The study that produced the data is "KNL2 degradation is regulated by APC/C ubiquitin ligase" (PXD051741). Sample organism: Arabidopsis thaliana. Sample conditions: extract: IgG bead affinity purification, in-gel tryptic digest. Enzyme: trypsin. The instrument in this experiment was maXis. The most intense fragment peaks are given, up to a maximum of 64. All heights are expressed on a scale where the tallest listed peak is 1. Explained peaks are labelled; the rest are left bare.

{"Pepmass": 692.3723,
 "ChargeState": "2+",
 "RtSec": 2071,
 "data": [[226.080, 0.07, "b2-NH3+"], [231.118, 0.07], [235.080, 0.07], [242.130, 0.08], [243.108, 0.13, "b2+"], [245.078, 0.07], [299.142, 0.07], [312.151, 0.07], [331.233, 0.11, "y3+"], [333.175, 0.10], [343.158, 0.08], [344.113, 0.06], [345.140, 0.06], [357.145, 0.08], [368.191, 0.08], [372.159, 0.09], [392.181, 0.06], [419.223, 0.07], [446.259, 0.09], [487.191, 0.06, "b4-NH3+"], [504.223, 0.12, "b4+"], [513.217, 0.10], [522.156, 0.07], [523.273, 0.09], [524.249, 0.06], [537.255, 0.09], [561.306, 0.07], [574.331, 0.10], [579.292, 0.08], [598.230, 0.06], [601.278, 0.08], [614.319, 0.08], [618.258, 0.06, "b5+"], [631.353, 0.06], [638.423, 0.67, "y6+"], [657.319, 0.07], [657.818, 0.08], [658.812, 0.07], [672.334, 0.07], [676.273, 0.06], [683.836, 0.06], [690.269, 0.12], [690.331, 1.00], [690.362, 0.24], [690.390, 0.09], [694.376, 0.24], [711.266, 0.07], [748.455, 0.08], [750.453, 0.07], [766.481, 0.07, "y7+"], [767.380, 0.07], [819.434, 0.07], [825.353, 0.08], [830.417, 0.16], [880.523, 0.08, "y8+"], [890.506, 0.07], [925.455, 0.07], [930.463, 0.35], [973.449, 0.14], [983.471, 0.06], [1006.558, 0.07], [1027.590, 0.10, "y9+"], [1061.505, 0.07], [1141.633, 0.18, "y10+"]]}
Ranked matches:
1) NQNFNQPPILAK	99%
Elemental formula: C62H98N18O18
Theoretical neutral mass: 1382.7306 Da
Mass error: -0.4 ppm
Intensity explained: 23%
Residues the ladder does not order: N1-Q2, P7-I9, L10-K12